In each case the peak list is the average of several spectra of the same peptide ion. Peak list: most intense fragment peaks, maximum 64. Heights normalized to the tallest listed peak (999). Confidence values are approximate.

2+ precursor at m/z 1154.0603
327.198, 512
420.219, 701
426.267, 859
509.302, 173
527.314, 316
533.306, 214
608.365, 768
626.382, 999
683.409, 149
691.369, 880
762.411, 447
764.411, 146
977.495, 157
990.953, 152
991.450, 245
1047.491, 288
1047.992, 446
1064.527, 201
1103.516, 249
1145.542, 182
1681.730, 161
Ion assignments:
  420.219 y3 +C[+57.0215]LK
  533.306 y4 +I
  691.369 y6 +SA
  762.411 y7 +A
  977.495 y9 +SQ
  1064.527 y10 +S
  1681.730 y16
  990.953 y19^2 +VTV
  1047.491 y20^2 +L
  327.198 b3 +NVL
  426.267 b4 +V
  527.314 b5 +T
  626.382 b6 +V
  683.409 b7 +G
  509.302 b5-18
  608.365 b6-18
  1145.542 precursor-17^2
  991.450 y19^2+i
  1047.992 y20^2+i
Suggested sequence: NVLVTVGDDDQSSSQASAIC[+57.0215]LK
Match probability: 0.99
Modifications: carbamidomethylation on C20
Elemental formula: C94H159N27O38S
Intensity explained: 95%

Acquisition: Sample origin: Zea mays. Fragmentation = CID.